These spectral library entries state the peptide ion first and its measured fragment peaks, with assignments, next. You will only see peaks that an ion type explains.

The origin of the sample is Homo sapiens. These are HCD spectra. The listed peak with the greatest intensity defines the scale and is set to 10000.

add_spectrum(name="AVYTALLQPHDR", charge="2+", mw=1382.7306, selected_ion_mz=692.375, MZ=np.array([136.076, 143.119, 171.113, 173.093, 175.120, 185.130, 226.120, 235.120, 247.109, 265.121, 339.203, 488.253, 507.232, 524.260, 601.336, 619.342, 634.309, 635.294, 652.321, 765.402, 878.492, 949.522, 1050.581]), ab=np.array([4407, 2642, 1699, 543, 4580, 510, 562, 1479, 2126, 561, 505, 837, 472, 10000, 569, 474, 802, 3384, 2300, 4966, 5376, 3328, 2666]), assignment=["imm Y", "a2", "b2", "int TA", "y1", "int AL", "int QP", "int PH", "int YT-H2O", "int YT", "int LQP", "b5-H2O", "y4-NH3", "y4", "b6-H2O", "b6", "y5-H2O", "y5-NH3", "y5", "y6", "y7", "y8", "y9"])
P(correct): 99%

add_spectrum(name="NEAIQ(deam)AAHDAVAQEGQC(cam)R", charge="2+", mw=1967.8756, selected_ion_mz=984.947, MZ=np.array([110.072, 175.120, 244.093, 315.130, 428.214, 520.233, 628.296, 635.785, 649.274, 699.325, 706.822, 771.341, 777.330, 827.890, 836.391, 848.367, 863.403, 947.442, 951.407, 975.944, 976.434, 1018.474, 1121.531, 1133.503, 1270.561, 1341.596, 1412.632, 1541.675]), ab=np.array([1408, 2711, 6624, 10000, 2355, 3150, 1803, 1701, 1194, 1140, 1518, 1750, 1459, 1603, 1485, 4947, 2988, 1819, 2135, 2004, 5702, 4452, 1993, 4715, 8502, 3770, 3466, 3767]), assignment=["imm H", "y1", "b2", "b3", "b4", "y4", "b6", "y11 2+", "y5", "b7", "y13 2+", "y14 2+", "y6", "y15 2+", "b8", "y7", "y16 2+", "y8", "b9", "precursor-H2O 2+", "precursor-NH3 2+", "y9", "b11", "y10", "y11", "y12", "y13", "y14"])
P(correct): 99%

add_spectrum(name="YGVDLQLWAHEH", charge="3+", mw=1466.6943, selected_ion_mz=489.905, MZ=np.array([110.072, 129.102, 136.076, 156.077, 157.097, 159.092, 193.097, 201.123, 221.092, 229.118, 242.150, 267.108, 272.124, 285.119, 338.146, 357.177, 395.183, 422.178, 435.186, 452.210, 493.215, 524.226, 679.294, 792.378, 903.412]), ab=np.array([1393, 1705, 10000, 1389, 822, 2065, 842, 1936, 1855, 861, 862, 2327, 2312, 1410, 1405, 936, 1014, 2605, 1022, 969, 3079, 1281, 3523, 2739, 1415]), assignment=["imm H", "int GV-CO", "imm Y", "y1", "int GV", "imm W", "a2", "int DL-CO", "b2", "int DL", "int LQ", "y2-H2O", "int GVD", "y2", "int AHE", "int DLQ", "int WAH", "y3", "b4", "y7-NH3 2+", "y4", "int WAHE", "y5", "y6", "y7-NH3"])
P(correct): 99%

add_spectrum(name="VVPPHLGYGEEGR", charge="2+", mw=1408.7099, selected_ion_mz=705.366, MZ=np.array([110.072, 171.150, 175.120, 195.113, 199.145, 223.156, 232.141, 235.120, 251.151, 445.257, 509.243, 547.253, 557.772, 597.287, 606.296, 665.339, 710.314, 767.334, 880.414, 1017.473, 1114.528, 1211.596]), ab=np.array([529, 446, 136, 104, 284, 236, 408, 343, 347, 243, 2791, 125, 1263, 126, 10000, 108, 213, 1543, 914, 588, 936, 719]), assignment=["imm H", "a2", "y1", "int PP", "b2", "int HL-CO", "y2", "int PH", "int HL", "int PPHL", "y9 2+", "y5", "y10 2+", "y11-H2O 2+", "y11 2+", "int PPHLGY", "y6", "y7", "y8", "y9", "y10", "y11"])
P(correct): 99%